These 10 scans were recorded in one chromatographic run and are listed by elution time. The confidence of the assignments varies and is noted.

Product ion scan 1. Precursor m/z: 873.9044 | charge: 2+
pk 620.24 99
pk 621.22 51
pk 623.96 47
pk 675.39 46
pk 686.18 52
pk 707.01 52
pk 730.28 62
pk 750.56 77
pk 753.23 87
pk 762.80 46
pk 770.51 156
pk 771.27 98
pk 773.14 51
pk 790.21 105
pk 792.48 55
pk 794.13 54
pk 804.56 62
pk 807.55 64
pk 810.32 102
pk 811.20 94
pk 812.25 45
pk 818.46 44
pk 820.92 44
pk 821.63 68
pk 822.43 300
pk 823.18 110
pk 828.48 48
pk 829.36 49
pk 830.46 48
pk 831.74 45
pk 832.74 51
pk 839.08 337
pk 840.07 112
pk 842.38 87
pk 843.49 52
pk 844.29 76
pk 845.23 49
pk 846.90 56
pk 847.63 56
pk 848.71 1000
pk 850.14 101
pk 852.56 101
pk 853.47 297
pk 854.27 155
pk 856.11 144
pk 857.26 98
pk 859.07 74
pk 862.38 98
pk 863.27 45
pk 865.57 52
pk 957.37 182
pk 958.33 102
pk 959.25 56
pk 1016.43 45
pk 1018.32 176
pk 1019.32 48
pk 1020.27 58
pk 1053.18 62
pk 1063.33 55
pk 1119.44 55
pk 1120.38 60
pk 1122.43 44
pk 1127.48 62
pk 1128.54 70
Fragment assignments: 753.23 (y6) | 810.32 (y7) | 957.37 (y8) | 1127.48 (y10) | 620.24 (b5) | 790.21 (b7) | 621.22 (b5 iso1) | 958.33 (y8 iso1)
Ranked matches:
- [Carbamidomethyl]-YDGQVAVFGSDFQEK, 0.35

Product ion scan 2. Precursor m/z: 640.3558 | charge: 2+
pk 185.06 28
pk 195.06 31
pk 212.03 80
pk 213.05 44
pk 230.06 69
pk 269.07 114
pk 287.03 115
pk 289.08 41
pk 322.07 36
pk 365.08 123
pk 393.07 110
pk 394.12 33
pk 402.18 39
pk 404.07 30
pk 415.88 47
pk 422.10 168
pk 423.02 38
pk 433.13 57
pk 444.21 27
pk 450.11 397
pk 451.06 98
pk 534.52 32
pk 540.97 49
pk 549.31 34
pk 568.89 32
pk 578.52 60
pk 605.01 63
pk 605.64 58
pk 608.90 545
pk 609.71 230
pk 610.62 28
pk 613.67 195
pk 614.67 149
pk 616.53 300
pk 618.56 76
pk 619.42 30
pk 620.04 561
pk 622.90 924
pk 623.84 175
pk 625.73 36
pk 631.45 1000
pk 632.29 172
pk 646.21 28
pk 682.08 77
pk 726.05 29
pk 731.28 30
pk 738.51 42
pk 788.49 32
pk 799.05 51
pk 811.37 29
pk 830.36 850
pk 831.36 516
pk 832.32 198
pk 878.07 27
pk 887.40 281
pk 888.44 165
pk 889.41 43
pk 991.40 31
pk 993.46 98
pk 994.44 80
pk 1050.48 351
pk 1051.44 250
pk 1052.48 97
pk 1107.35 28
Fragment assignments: 289.08 (y3) | 402.18 (y4) | 549.31 (y5) | 830.36 (y8) | 993.46 (y9) | 1050.48 (y10) | 230.06 (b2) | 287.03 (b3) | 450.11 (b4) | 731.28 (b7) | 991.40 (b9) | 212.03 (b2-H2O) | 269.07 (b3-H2O) | 422.10 (a4) | 631.45 (precursor-H2O^2) | 451.06 (b4 iso1) | 831.36 (y8 iso1) | 1051.44 (y10 iso1)
Ranked matches:
- [Carbamidomethyl]-ATGYPLAFIAAK, 0.25

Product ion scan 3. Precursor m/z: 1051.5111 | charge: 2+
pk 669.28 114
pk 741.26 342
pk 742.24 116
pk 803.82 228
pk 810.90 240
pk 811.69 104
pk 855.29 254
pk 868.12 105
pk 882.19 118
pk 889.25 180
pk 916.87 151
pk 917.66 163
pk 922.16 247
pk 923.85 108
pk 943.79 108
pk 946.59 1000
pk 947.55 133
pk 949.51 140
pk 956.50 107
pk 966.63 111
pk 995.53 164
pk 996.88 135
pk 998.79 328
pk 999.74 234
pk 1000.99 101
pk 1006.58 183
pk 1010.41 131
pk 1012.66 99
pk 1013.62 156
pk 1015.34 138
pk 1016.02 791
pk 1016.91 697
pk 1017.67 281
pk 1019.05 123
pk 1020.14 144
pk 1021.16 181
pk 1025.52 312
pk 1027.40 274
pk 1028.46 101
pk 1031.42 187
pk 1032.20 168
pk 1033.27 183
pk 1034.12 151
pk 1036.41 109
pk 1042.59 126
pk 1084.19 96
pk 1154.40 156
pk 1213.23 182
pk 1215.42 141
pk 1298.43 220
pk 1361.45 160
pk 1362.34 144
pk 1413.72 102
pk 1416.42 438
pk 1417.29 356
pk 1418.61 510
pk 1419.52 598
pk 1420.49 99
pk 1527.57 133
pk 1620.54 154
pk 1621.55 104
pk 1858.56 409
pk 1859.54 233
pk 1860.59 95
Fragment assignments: no assignments
Ranked matches: unassigned

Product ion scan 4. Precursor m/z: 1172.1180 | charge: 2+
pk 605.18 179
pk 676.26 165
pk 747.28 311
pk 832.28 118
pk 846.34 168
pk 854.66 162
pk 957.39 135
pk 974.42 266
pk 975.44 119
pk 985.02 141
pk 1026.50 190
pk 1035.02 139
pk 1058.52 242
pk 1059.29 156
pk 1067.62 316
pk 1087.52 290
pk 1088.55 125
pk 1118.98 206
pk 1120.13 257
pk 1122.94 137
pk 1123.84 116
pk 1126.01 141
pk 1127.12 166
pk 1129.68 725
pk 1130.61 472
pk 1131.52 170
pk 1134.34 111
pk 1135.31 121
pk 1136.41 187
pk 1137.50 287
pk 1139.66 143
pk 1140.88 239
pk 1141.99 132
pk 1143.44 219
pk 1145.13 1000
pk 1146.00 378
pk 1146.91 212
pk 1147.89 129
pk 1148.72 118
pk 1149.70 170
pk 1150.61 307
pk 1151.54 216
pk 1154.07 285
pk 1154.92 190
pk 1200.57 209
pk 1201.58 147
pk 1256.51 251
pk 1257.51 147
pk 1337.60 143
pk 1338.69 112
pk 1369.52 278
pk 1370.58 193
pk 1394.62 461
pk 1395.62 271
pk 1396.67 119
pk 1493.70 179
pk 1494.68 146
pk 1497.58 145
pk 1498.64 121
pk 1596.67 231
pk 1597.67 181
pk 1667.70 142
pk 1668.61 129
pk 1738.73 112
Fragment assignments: 605.18 (y6) | 676.26 (y7) | 747.28 (y8) | 846.34 (y9) | 974.42 (y10) | 1087.52 (y11) | 1200.57 (y12) | 1337.60 (y13) | 1394.62 (y14) | 1493.70 (y15) | 985.02 (y20^2) | 1058.52 (y21^2) | 1143.44 (b11) | 1256.51 (b12) | 1369.52 (b13) | 1497.58 (b14) | 1596.67 (b15) | 1667.70 (b16) | 1738.73 (b17) | 957.39 (y10-NH3) | 832.28 (b8-H2O) | 975.44 (y10 iso1) | 1088.55 (y11 iso1) | 1201.58 (y12 iso1) | 1257.51 (b12 iso1) | 1338.69 (y13 iso1) | 1370.58 (b13 iso1) | 1395.62 (y14 iso1) | 1494.68 (y15 iso1) | 1498.64 (b14 iso1) | 1597.67 (b15 iso1) | 1668.61 (b16 iso1)
Ranked matches:
- [Carbamidomethyl]-VAFTGSTEVGHLIQVAAGSSNLK, 0.60

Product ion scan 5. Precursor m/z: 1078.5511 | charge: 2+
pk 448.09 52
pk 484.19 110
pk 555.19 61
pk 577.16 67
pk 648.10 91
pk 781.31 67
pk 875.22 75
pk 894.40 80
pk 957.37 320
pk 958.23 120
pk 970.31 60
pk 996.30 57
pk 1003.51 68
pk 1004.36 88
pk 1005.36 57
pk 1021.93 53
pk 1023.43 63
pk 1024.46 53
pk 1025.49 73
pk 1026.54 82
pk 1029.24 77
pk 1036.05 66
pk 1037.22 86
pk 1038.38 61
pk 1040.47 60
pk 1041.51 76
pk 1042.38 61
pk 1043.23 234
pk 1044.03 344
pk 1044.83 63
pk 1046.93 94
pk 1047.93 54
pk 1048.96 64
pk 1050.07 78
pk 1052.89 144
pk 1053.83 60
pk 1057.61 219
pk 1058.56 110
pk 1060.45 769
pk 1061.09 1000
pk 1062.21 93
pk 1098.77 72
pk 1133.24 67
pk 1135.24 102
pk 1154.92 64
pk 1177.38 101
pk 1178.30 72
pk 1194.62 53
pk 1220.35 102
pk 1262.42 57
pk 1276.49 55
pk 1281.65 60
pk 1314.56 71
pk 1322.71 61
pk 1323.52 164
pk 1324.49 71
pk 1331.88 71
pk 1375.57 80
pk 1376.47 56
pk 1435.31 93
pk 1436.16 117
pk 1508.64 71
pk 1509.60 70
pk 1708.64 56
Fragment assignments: 448.09 (y4) | 577.16 (y5) | 648.10 (y6) | 875.22 (y8) | 1004.36 (y9) | 1133.24 (y10) | 1262.42 (y11) | 1375.57 (y12) | 1021.93 (y19^2) | 781.31 (b8) | 894.40 (b9) | 1023.43 (b10) | 1281.65 (b12) | 1508.64 (b14) | 1708.64 (b16) | 1024.46 (b10 iso1) | 1376.47 (y12 iso1) | 1509.60 (b14 iso1)
Ranked matches:
- IAIAALEVLEEENLAEN[Deamidated]ADK, 0.80

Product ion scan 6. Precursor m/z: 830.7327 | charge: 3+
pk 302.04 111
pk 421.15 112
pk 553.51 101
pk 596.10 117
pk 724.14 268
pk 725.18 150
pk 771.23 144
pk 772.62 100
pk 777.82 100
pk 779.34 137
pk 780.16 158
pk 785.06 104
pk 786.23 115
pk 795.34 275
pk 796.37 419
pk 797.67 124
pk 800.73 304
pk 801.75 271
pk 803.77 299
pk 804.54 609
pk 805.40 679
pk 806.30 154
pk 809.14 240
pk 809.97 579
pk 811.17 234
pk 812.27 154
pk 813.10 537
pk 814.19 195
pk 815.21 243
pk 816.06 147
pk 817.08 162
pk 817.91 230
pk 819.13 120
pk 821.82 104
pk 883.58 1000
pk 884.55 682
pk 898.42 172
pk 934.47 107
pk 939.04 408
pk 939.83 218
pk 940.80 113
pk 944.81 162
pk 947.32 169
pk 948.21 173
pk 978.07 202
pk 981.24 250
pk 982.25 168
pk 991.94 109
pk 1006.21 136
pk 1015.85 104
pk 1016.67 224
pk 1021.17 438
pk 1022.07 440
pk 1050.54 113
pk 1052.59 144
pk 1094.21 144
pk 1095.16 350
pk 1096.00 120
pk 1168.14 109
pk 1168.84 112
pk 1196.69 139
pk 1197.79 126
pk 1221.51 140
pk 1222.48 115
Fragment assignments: 553.51 (y9^2) | 883.58 (y15^2) | 947.32 (y16^2) | 1021.17 (y17^2) | 1168.14 (y19^2) | 779.34 (y19^3) | 1196.69 (y20^2) | 302.04 (b3) | 596.10 (b5)
Ranked matches:
- PGFFFQPTVFTDVEDHMYIAK selected as M+1, 0.60

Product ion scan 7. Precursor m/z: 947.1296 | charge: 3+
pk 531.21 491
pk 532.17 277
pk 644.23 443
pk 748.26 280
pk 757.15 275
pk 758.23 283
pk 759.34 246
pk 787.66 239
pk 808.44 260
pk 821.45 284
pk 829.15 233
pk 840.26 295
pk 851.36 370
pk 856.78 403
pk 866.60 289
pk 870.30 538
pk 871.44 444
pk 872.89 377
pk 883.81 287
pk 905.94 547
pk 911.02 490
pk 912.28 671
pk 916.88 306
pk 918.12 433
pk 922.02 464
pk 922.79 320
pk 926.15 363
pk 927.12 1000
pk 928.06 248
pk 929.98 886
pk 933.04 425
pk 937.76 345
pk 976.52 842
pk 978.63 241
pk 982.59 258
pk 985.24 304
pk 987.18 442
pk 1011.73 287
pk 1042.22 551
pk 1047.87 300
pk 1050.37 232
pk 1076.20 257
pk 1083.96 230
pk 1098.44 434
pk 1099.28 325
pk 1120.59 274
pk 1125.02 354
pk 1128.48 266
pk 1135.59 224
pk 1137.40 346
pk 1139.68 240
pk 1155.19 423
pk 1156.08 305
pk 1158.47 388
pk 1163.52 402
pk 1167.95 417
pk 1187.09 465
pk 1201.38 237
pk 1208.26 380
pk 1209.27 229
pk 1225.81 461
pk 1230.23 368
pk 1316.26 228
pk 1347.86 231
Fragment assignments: 531.21 (y4) | 644.23 (y5) | 757.15 (y6) | 870.30 (y7) | 1128.48 (b10) | 821.45 (b15^2) | 985.24 (b19^2) | 1042.22 (b20^2) | 1098.44 (b21^2) | 1155.19 (b22^2) | 856.78 (b16^2 or y16^2)
Ranked matches:
- [Carbamidomethyl]-DC[Carbamidomethyl]VGPEVENAC[Carbamidomethyl]ANPAAGTVILLENLR, 0.35

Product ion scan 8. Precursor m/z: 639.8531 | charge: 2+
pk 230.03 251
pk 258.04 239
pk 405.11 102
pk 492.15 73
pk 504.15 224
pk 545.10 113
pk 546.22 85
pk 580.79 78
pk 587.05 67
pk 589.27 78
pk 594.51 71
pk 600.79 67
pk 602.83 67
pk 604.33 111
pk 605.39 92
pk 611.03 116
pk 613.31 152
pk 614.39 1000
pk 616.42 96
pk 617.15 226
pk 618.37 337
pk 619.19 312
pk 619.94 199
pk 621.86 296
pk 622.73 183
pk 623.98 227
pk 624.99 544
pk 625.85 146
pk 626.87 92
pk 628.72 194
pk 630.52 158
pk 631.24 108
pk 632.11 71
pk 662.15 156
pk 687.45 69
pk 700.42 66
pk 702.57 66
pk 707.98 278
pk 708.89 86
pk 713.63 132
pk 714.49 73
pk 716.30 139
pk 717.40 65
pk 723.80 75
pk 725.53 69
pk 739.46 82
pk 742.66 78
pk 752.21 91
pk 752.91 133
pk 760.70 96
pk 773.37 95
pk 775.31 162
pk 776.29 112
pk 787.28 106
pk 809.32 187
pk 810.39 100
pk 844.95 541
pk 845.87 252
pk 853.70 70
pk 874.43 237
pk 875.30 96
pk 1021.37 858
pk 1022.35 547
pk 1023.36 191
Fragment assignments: 504.15 (y4) | 617.15 (y5) | 716.30 (y6) | 787.28 (y7) | 874.43 (y8) | 1021.37 (y9) | 258.04 (b2) | 405.11 (b3) | 492.15 (b4) | 662.15 (b6) | 775.31 (b7) | 545.10 (b5-H2O) | 230.03 (a2) | 717.40 (y6 iso1) | 875.30 (y8 iso1) | 1022.35 (y9 iso1)
Ranked matches:
- [Carbamidomethyl]-SIFSAVLDELK, 0.50

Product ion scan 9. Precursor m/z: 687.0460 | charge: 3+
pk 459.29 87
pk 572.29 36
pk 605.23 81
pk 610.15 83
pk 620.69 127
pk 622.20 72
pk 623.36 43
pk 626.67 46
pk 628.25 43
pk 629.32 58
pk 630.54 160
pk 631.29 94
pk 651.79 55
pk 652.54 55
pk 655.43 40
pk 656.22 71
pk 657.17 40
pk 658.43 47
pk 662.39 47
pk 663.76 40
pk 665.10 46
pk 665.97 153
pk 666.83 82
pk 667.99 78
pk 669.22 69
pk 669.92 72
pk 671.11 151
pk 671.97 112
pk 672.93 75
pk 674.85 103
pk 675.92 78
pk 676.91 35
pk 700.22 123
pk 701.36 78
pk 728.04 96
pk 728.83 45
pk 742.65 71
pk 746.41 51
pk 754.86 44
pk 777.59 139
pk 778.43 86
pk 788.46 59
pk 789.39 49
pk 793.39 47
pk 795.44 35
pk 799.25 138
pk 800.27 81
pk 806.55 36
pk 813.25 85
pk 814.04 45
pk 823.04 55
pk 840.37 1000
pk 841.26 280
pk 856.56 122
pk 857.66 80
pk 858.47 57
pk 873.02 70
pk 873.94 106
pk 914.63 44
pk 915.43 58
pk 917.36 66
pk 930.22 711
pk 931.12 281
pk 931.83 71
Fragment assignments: 629.32 (y5) | 700.22 (y6) | 799.25 (y7) | 728.04 (y12^2) | 777.59 (y13^2) | 813.25 (y14^2) | 856.56 (y15^2) | 930.22 (y16^2) | 605.23 (b6) | 671.11 (y11^2 or b12-H2O^2) | 800.27 (y7 iso1)
Ranked matches:
- SIFSAVLD[Carbamidomethyl]ELKVAQAPWK, 0.30
- SIFSAVLDE[Carbamidomethyl]LKVAQAPWK, 0.25
- SIFSAVLDELK[Carbamidomethyl]VAQAPWK, 0.20

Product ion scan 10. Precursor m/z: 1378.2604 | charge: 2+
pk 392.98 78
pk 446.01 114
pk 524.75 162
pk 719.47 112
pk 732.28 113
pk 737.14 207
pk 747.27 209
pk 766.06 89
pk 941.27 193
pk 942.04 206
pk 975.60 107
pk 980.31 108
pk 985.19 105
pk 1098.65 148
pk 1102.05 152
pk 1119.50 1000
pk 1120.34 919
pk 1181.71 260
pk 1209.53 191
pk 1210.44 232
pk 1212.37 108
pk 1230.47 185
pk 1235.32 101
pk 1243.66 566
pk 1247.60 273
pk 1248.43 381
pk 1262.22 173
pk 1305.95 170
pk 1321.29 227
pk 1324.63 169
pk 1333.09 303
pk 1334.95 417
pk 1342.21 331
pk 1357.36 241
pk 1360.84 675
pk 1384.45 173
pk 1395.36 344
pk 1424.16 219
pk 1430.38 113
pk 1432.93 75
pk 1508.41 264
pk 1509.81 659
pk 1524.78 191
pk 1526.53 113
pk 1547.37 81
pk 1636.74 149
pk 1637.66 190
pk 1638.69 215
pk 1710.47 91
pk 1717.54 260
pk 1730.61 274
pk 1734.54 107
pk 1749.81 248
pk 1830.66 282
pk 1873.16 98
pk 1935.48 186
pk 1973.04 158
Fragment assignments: 1119.50 (y10) | 1247.60 (y11) | 1360.84 (y12) | 446.01 (b4) | 1209.53 (b11) | 1324.63 (b12) | 1636.74 (b15) | 747.27 (y6-H2O) | 1230.47 (y11-NH3) | 737.14 (b7-H2O) | 1973.04 (b19-H2O) | 1181.71 (a11) | 1637.66 (b15 iso1)
Ranked matches:
- [Carbamidomethyl]-ISTSLPVLDLIDAIQPGSINYDLLK, 0.40

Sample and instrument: Experimental condition: material: liver. The protein sample was treated with trypsin for digestion. Fragmentation was carried out by CID. Expect fragment mass errors of up to 0.5 m/z.